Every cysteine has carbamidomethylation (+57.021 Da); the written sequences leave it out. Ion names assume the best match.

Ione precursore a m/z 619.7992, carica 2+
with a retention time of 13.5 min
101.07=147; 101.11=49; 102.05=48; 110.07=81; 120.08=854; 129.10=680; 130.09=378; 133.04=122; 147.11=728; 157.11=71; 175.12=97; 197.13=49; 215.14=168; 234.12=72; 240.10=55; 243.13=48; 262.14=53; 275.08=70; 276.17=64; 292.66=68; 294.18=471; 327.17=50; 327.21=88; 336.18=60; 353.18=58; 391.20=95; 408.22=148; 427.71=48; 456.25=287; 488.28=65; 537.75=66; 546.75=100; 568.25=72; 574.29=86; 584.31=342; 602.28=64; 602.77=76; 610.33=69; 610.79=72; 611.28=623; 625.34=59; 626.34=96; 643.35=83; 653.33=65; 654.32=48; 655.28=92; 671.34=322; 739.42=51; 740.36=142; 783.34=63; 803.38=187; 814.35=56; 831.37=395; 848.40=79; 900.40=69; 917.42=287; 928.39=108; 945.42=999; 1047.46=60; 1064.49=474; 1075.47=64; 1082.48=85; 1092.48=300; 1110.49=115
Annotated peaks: {"945.42": "b8", "120.08": "Imm-F", "147.11": "y1", "129.10": "y1-H2O", "611.28": "p-NH3++", "1064.49": "a9", "294.18": "y2", "831.37": "b7", "130.09": "y1-NH3", "584.31": "b5", "671.34": "b6", "1092.48": "b9", "917.42": "a8", "456.25": "b4", "803.38": "a7", "215.14": "internal LE-CO", "408.22": "y3", "101.07": "Imm-Q", "133.04": "Imm-C(cam)", "928.39": "b8-NH3", "546.75": "b9++", "391.20": "y3-NH3", "655.28": "y5", "327.21": "b3", "1082.48": "y9", "643.35": "a6", "568.25": "y4", "610.79": "p-H2O++", "275.08": "internal CN", "292.66": "b5++", "653.33": "b6-H2O", "276.17": "y2-H2O", "783.34": "y6", "336.18": "b6++", "814.35": "b7-NH3", "327.17": "b6-H2O++", "101.11": "Imm-K", "654.32": "b6-NH3", "102.05": "Imm-E", "243.13": "internal LE"}
Top hit: RGLEQSCNFK
Confidence: 0.99
Modified residues: only the fixed ones | Molecular formula: C51H83N17O17S | Monoisotopic mass: 1237.5874 Da | Share of listed intensity explained: 84% | Bonds covered: 8 of 9 | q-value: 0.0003 | Protein: Uncharacterized protein LOC116296195 (LOC116296195, A0A6P8I5M2) | Position in protein: 61-70 | Neutral mass: 1237.584 Da

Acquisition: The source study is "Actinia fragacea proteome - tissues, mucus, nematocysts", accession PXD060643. The sample was prepared from Actinia fragacea. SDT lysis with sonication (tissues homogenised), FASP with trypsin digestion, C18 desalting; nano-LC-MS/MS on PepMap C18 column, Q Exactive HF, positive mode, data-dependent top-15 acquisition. The sample: extract: SDT buffer protein extract, trypsin digest. The proteins had been digested by trypsin. The measurements were made on Q Exactive HF.